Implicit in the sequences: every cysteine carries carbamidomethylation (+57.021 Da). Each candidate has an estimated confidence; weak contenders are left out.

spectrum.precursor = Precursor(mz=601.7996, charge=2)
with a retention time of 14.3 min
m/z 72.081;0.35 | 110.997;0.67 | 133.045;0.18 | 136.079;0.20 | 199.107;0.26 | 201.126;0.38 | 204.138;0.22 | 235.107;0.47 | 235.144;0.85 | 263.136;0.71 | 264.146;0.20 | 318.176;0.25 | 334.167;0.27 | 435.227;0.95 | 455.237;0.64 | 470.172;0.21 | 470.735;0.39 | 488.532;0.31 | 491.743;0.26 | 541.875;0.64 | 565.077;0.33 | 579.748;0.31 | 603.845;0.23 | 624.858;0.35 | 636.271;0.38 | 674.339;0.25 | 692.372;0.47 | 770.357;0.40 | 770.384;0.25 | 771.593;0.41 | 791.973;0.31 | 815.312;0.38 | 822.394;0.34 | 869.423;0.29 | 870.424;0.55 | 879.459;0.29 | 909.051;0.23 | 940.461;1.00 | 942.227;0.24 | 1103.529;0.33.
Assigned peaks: 940.461 is y8; 235.144 is a2; 263.136 is b2; 455.237 is y4; 770.357 is y6; 470.735 is y8^2; 72.081 is Imm-V; 1103.529 is y9; 869.423 is y7; 318.176 is y3; 204.138 is y2
Top candidate: VYAVWEHNGK
Assignment confidence: 99%
Elemental formula: C56H79N15O15
Error: -2.8 ppm
Precursor neutral mass: 1201.585 Da

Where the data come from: The digesting enzyme was trypsin. These are CID spectra.